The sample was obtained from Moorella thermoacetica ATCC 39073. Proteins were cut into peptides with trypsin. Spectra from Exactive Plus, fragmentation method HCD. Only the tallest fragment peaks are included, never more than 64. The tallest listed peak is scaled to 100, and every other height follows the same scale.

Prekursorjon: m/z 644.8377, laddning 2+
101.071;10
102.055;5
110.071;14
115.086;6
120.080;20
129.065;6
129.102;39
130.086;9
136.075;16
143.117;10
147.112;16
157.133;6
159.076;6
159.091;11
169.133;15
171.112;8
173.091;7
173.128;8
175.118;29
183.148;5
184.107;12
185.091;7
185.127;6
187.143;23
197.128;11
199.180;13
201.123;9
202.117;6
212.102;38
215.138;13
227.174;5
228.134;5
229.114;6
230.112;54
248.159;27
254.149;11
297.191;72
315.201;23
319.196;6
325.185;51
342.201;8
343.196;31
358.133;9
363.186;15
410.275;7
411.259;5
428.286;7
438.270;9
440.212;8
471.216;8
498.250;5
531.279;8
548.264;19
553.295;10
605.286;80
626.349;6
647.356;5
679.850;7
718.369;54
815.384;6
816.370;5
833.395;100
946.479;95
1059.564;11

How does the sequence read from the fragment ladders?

The precursor ion (m/z 644.8377, charge 2+) has a neutral mass of 1287.661 Da.

The y series is read from the C-terminus and starts from water plus a proton (19.018):
y1 147.112: +128.094 = K
y2 248.159: +101.047 = T
y3 363.186: +115.027 = D
y5 548.264: +185.078 = possibly A + N, or G + Q (order not shown)
y6 605.286: +57.022 = G
y7 718.369: +113.083 = L/I
y8 833.395: +115.026 = D
y9 946.479: +113.084 = L/I
y10 1059.564: +113.085 = L/I
Difference between MH+ and the last y ion: 229.10 = possibly Q + T (order not shown)

For the b series, read from the N-terminus and start from a proton (1.007):
b ion 129.065: +128.058 = possibly Q, or A + G (order not shown)
b ion 230.112: +101.047 = T
b ion 343.196: +113.084 = L/I

These singly charged ions give only part of the sequence: [128.058]TLLDLG[185.078]DTK. Each L may be isoleucine.

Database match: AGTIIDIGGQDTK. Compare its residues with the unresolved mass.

128.058 = AG (calculated 128.059)
185.078 = GQ (calculated 185.080)
Total: 1287.667 Da calculated, 1287.661 Da from the precursor.

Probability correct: 0.99
Identified fragments:
y1 147.11
y2 248.16
y3 363.19
y5 548.26
y6 605.29
y7 718.37
y8 833.40
y9 946.48
y10 1059.56
b2 129.07
b3 230.11
b4 343.20
y1-H2O 129.10
y1-NH3 130.09
y8-H2O 815.38
y8-NH3 816.37
b3-H2O 212.10
b4-H2O 325.19
b5-H2O 438.27
b6-H2O 553.30
a2 101.07
a3 202.12
a4 315.20
internal IG-CO 143.12
internal GT 159.08
internal IG 171.11
internal TI-CO 187.14
internal TI-H2O 197.13
internal II-CO 199.18
internal TI 215.14
internal II 227.17
internal IGG 228.13
internal IID 342.20
internal GGQD 358.13